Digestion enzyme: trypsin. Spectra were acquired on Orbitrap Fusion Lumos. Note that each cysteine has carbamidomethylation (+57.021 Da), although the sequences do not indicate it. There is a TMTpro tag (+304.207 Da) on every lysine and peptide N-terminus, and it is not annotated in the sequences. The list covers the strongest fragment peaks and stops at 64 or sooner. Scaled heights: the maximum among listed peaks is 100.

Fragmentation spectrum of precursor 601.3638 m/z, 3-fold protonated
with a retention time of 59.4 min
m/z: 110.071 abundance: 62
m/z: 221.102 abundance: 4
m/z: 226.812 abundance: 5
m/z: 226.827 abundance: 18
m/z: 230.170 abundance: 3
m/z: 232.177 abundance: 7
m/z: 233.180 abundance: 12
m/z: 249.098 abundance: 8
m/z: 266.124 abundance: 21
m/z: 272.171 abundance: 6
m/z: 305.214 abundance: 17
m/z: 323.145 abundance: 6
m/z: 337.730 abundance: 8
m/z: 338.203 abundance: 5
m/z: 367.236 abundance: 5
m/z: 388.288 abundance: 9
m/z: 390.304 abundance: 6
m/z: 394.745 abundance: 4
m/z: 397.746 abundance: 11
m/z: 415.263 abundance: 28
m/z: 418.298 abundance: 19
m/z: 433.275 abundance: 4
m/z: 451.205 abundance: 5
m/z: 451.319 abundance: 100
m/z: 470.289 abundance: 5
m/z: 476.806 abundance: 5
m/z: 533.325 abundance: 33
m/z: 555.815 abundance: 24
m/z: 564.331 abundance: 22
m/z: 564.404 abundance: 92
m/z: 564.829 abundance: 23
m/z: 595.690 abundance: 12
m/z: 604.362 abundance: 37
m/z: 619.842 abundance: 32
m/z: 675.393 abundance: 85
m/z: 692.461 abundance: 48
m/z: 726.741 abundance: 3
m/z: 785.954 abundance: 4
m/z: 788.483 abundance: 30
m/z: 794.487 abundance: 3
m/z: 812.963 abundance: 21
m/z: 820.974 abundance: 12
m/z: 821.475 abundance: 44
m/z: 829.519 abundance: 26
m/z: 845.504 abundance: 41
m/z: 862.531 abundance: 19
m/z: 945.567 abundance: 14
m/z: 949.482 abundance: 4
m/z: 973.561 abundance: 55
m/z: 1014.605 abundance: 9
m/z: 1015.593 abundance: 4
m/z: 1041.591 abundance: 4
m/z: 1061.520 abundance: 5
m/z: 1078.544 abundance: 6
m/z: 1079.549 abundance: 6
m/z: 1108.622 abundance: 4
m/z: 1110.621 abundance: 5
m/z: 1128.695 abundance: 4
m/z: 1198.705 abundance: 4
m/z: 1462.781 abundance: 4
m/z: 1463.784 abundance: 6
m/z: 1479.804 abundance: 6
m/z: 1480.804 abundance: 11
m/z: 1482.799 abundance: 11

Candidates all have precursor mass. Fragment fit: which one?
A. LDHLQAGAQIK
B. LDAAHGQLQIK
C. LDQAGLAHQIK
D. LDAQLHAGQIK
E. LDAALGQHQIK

E; LDAALGQHQIK. Compare the matched b and y ions: 8 for A, 11 for B, 11 for C, 11 for D and 16 for E.

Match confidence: near certain
Interpreted peaks:
y1 451.319
y2 564.404
y3 692.461
y4 829.519
y4++ 415.263
y6 1014.605
b1 418.298
b2 533.325
b3 604.362
b4 675.393
b5 788.483
b6 845.504
b7 973.561
b8 1110.621
b8++ 555.815
b9++ 619.842
a1 390.304
a7 945.567
p-NH3+++ 595.690
int. QH 266.124
int. GQH 323.145
int. GQHQ 451.205
imm. H 110.071
whole tag 305.214